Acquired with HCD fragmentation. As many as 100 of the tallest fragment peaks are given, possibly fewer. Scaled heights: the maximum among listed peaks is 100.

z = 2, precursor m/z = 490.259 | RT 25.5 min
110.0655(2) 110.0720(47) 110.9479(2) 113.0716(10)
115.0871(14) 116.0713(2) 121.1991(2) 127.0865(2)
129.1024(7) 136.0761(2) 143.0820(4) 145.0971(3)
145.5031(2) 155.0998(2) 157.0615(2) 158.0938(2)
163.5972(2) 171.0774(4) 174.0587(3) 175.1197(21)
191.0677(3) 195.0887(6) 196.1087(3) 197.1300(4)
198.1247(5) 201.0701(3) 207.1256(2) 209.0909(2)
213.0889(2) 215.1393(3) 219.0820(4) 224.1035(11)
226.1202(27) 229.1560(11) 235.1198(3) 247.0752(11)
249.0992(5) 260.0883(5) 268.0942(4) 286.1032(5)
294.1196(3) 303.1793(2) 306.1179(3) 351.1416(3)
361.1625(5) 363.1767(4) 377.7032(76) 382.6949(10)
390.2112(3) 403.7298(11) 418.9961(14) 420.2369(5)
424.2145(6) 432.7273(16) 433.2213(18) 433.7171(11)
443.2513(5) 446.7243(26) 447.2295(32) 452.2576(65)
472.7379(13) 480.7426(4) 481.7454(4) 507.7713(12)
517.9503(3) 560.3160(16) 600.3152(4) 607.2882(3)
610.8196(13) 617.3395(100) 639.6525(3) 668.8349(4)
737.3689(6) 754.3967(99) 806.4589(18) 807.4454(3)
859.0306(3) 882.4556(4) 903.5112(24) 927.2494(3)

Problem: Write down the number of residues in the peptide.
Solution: The peptide has 9 residues.

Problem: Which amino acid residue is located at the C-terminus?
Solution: It is arginine (R).

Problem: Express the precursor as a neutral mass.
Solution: In daltons, 978.503, from (m/z − 1.00728) × 2.

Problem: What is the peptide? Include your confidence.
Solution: PQHGLGSQR, high, 99%

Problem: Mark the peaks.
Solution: immonium H 110.0720, y1-NH3 158.0938, y1 175.1197, HG internal 195.0887, a2 198.1247, b2-NH3 209.0909, b2 226.1202, y2 303.1793, b3 363.1767, y7 2+ 377.7032, y3 390.2112, y8-H2O 2+ 432.7273, y8-NH3 2+ 433.2213, y4 447.2295, precursor-NH3 2+ 481.7454, y5 560.3160, y6-NH3 600.3152, y6 617.3395, y7-NH3 737.3689, y7 754.3967, y8 882.4556

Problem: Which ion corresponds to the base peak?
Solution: The annotation at m/z 617.3395 is y6, which stands for the last 6 residues (GLGSQR), charge 1+.

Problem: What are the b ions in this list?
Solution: b2 and b3.

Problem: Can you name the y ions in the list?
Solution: y1, y2, y3, y4, y5, y6, y7 and y8.

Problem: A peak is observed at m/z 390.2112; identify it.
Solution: m/z 390.2112: y3, the last 3 residues (SQR), charge 1+.